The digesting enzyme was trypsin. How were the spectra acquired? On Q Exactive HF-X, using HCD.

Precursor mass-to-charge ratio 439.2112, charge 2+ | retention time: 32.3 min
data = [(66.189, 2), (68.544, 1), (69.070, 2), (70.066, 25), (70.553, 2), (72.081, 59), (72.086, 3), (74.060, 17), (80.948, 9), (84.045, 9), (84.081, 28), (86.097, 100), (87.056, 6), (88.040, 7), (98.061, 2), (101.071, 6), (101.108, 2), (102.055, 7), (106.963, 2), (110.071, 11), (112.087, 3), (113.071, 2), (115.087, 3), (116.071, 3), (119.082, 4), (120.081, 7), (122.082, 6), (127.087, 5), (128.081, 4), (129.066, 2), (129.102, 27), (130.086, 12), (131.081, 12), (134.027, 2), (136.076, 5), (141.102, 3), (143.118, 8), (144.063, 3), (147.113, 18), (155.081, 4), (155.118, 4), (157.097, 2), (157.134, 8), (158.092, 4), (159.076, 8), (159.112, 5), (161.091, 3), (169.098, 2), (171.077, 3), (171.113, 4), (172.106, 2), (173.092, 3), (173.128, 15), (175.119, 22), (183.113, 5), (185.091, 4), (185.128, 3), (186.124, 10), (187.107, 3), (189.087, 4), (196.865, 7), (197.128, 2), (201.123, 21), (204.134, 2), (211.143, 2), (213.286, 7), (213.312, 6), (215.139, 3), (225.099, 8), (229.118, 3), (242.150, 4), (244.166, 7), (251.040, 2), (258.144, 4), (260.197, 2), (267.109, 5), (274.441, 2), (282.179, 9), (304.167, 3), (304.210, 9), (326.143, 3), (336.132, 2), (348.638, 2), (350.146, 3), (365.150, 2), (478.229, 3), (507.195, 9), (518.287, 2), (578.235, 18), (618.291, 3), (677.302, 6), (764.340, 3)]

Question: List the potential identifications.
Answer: LSVAGNC(+58.01)R
Est. probability: 90%
Could also be: none in contention

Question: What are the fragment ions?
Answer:
175.119: y1
336.132: y2
507.195: y4
578.235: y5
677.302: y6
764.340: y7
201.123: b2
158.092: y1-17
183.113: b2-18
282.179: b3-18
173.128: a2
258.144: internal-SVA
72.081: V immonium
86.097: L/I immonium
87.056: N immonium
112.087: R-17 immonium